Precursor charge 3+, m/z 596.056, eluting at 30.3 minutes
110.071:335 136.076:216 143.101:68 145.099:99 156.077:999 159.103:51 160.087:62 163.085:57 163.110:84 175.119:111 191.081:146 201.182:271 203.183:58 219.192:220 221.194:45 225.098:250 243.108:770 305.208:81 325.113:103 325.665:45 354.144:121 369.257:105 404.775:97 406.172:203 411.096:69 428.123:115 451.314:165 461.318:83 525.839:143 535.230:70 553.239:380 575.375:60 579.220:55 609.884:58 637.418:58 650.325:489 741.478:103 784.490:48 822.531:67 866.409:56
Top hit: [iTRAQ8plex]-K[iTRAQ8plex]ALEVSVK[iTRAQ8plex]
Assignment confidence: very likely
Calculated monoisotopic mass: 1785.1492 Da; Backbone bonds with an ion: 6 of 7; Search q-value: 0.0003; Observed mass: 1785.146 Da
Fragment matches:
* 451.31 = y1
* 637.42 = y3
* 369.26 = b1 2+
* 404.78 = b2 2+
* 461.32 = b3 2+
* 525.84 = b4 2+
* 575.38 = b5 2+
* 609.88 = b6-H2O 2+
* 305.21 = whole tag

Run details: The sample originates from Penaeus vannamei. Sample conditions: material: hepatopancreas; treatment: white spot syndrome virus infection; time: 12 h post infection. Enzyme: trypsin. The measurements were made on Q Exactive HF.